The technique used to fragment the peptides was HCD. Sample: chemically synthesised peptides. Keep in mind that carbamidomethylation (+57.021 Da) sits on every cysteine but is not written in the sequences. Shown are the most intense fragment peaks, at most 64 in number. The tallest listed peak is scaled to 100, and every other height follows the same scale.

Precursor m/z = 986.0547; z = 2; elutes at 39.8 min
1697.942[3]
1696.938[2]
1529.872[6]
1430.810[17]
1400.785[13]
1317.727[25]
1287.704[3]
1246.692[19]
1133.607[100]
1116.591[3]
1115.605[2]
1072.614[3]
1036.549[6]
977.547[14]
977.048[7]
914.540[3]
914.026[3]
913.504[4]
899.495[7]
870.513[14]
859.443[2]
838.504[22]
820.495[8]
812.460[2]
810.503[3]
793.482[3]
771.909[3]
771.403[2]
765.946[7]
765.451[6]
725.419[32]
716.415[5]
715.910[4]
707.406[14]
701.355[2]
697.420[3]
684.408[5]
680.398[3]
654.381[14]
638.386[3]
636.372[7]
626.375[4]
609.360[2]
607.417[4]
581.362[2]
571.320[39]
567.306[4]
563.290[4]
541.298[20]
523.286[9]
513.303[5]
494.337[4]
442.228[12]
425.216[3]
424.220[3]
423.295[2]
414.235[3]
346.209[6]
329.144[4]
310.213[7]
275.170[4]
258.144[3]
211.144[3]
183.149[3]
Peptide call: SGSPIVLALPHSQLPQAQK
Estimated confidence: secure
Mods: none | Molecular formula: C88H147N25O26 | Calculated monoisotopic mass: 1970.0949 Da | Bond coverage: 15 of 18
Assignments:
- int. PI-CO, 183.15
- int. PI, 211.14
- y2-NH3, 258.14
- y2, 275.17
- int. PIV, 310.21
- b4, 329.14
- y3, 346.21
- a5, 414.24
- int. PIVL, 423.30
- b5-H2O, 424.22
- int. PQAQ, 425.22
- b5, 442.23
- int. PIVLA, 494.34
- a6, 513.30
- b6-H2O, 523.29
- b6, 541.30
- int. PHSQL, 563.29
- y10^2+, 567.31
- y5, 571.32
- int. PIVLAL, 607.42
- b7-H2O, 636.37
- b7, 654.38
- y6, 684.41
- a8, 697.42
- b8-H2O, 707.41
- y13^2+, 715.91
- y13^2+ 13C, 716.42
- b8, 725.42
- y14^2+, 765.45
- y14^2+ 13C, 765.95
- a9, 810.50
- y7, 812.46
- b9-H2O, 820.50
- b9, 838.50
- y16^2+, 870.51
- y8, 899.50
- y17^2+, 914.03
- precursor-H2O^2+, 977.05
- precursor-NH3^2+, 977.55
- y9, 1036.55
- b11, 1072.61
- y10-H2O, 1115.61
- y10, 1133.61
- y11, 1246.69
- b13, 1287.70
- y12, 1317.73
- b14, 1400.79
- y13, 1430.81
- y14, 1529.87
- b17, 1696.94
- b17 13C, 1697.94